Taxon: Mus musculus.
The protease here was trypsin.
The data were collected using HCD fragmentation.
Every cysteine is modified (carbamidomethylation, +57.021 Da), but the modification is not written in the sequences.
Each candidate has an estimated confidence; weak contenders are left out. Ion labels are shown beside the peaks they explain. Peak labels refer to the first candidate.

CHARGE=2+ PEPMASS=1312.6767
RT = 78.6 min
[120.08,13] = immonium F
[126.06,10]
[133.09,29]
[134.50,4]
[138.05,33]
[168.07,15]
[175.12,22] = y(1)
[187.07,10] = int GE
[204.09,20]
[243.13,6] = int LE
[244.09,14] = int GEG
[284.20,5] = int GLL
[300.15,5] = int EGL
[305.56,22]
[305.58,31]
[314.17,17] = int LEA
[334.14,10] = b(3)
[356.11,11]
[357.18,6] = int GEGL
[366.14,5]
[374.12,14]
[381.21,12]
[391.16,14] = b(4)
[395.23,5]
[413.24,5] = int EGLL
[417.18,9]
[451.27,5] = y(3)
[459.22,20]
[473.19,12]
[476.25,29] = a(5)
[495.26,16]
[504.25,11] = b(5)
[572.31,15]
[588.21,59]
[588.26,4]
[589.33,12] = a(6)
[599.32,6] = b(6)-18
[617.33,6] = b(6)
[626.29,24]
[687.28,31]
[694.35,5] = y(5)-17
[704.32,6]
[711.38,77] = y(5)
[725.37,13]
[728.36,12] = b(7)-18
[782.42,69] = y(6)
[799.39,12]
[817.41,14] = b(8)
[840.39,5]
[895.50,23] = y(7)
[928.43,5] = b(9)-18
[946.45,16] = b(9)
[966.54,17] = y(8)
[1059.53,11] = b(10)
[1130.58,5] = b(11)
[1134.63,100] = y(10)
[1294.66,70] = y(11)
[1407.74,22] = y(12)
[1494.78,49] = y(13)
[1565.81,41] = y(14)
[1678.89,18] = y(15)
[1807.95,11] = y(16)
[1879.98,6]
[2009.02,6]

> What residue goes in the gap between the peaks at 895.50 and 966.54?
A difference of 71.04 is observed; it matches alanine (A), residue mass 71.04.

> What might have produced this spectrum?
FGEGLLEAELASLCPAAIAPYYLR
Conf.: firm

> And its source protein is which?
Heat shock protein beta-6 (Hspb6, Q5EBG6), residues 33 to 56.

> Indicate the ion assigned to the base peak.
The signal at m/z 1134.63 is annotated y(10): the last 10 residues (PAAIAPYYLR), charge 1+.

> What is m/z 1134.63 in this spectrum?
m/z 1134.63 = y(10); the last 10 residues (PAAIAPYYLR), charge 1+.